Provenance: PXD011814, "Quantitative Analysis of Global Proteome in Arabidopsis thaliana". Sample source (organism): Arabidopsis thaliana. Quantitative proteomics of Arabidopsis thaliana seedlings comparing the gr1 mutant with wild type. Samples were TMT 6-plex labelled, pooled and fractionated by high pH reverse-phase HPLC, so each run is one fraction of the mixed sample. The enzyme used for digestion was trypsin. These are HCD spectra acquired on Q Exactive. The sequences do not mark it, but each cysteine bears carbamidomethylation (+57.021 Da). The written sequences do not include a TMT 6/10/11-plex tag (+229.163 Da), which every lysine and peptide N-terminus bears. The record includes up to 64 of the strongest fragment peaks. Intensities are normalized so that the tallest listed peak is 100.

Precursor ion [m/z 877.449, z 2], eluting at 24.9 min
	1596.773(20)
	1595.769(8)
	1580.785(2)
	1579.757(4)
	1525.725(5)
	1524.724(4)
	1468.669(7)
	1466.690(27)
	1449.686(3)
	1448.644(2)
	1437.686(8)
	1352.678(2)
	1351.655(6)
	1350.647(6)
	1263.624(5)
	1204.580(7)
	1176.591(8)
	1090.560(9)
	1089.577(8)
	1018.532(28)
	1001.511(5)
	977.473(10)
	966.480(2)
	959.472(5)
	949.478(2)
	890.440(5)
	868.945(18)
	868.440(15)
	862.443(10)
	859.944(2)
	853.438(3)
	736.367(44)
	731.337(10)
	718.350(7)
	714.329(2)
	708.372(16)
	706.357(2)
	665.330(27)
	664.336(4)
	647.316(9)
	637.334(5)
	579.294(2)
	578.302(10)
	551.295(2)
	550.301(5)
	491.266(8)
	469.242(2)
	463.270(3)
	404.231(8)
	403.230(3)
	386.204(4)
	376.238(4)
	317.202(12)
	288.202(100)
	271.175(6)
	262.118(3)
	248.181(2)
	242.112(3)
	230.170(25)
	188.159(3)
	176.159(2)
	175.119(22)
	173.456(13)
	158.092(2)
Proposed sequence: SSSSSAPGSLNFDLR (confidence 99%)
Formula: C71[13C]4H121N20[15N]O27 | Backbone bonds with an ion: 13 of 14 | Neutral mass: 1752.883 Da | Residues the ladder does not order: P7-G8
Interpreted peaks:
	1596.773(20) [unknown]
	1595.769(8) [unknown]
	1580.785(2) [unknown]
	1579.757(4) [b14]
	1525.725(5) [unknown]
	1524.724(4) [unknown]
	1468.669(7) [unknown]
	1466.690(27) [b13]
	1449.686(3) [b13-NH3]
	1448.644(2) [unknown]
	1437.686(8) [y14]
	1352.678(2) [unknown]
	1351.655(6) [b12]
	1350.647(6) [y13]
	1263.624(5) [y12]
	1204.580(7) [b11]
	1176.591(8) [y11]
	1090.560(9) [b10]
	1089.577(8) [y10]
	1018.532(28) [y9]
	1001.511(5) [y9-NH3]
	977.473(10) [b9]
	966.480(2) [unknown]
	959.472(5) [b9-H2O]
	949.478(2) [a9]
	890.440(5) [b8]
	868.945(18) [parent-NH3++]
	868.440(15) [parent-H2O++]
	862.443(10) [a8]
	859.944(2) [unknown]
	853.438(3) [unknown]
	736.367(44) [b6]
	731.337(10) [unknown]
	718.350(7) [b6-H2O]
	714.329(2) [unknown]
	708.372(16) [a6]
	706.357(2) [unknown]
	665.330(27) [b5]
	664.336(4) [y5]
	647.316(9) [b5-H2O]
	637.334(5) [a5]
	579.294(2) [unknown]
	578.302(10) [b4]
	551.295(2) [unknown]
	550.301(5) [y4]
	491.266(8) [b3]
	469.242(2) [int. PGSLN]
	463.270(3) [a3]
	404.231(8) [b2]
	403.230(3) [y3]
	386.204(4) [y3-NH3]
	376.238(4) [a2]
	317.202(12) [b1]
	288.202(100) [y2]
	271.175(6) [y2-NH3]
	262.118(3) [int. NF]
	248.181(2) [unknown]
	242.112(3) [int. PGS]
	230.170(25) [tag ion]
	188.159(3) [unknown]
	176.159(2) [unknown]
	175.119(22) [y1]
	173.456(13) [unknown]
	158.092(2) [y1-NH3]